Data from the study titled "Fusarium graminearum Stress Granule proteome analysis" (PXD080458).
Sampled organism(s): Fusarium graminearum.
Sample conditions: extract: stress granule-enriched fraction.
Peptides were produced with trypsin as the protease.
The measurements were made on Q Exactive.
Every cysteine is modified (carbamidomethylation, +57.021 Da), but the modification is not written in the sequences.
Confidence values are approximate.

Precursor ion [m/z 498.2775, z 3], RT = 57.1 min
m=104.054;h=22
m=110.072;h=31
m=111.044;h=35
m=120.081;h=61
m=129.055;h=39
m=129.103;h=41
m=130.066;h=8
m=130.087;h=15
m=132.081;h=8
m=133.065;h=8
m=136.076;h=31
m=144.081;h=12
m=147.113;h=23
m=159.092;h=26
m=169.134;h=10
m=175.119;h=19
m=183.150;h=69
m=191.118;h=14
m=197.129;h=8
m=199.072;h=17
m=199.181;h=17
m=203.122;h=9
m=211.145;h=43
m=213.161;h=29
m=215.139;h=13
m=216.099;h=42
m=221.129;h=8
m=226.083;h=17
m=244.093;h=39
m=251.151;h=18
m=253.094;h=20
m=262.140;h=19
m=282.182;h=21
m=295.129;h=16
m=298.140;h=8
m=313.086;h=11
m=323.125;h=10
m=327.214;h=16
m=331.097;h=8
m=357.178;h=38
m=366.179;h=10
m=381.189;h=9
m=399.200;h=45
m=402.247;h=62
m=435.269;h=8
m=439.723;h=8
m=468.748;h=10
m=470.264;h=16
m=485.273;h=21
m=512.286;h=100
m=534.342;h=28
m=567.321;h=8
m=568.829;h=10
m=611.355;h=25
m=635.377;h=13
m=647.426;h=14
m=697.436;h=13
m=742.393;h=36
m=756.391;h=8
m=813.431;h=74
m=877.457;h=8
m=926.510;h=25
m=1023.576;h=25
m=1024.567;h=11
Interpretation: NEILPLAMVLHDK, 99%
Calculated monoisotopic mass: 1491.8119 Da | Error: -0.8 ppm | Matched intensity: 59% | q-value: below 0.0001 | Observed mass: 1491.811 Da | Residues the ladder does not order: N1-E2
Peak assignments:
104.054: Imm-M
110.072: Imm-H
129.103: y1-H2O
130.087: y1-NH3
147.113: y1
183.150: int(LP-CO)
211.145: int(LP)
213.161: int(VL)
216.099: a2
226.083: b2-H2O
244.093: b2
251.151: int(LH)
253.094: int(HD)
262.140: y2
282.182: int(PLA)
357.178: b3
366.179: int(LHD)
381.189: y3-H2O
399.200: y3
470.264: b4
512.286: y4
567.321: b5
568.829: y10²⁺
611.355: y5
742.393: y6
813.431: y7
926.510: y8
1023.576: y9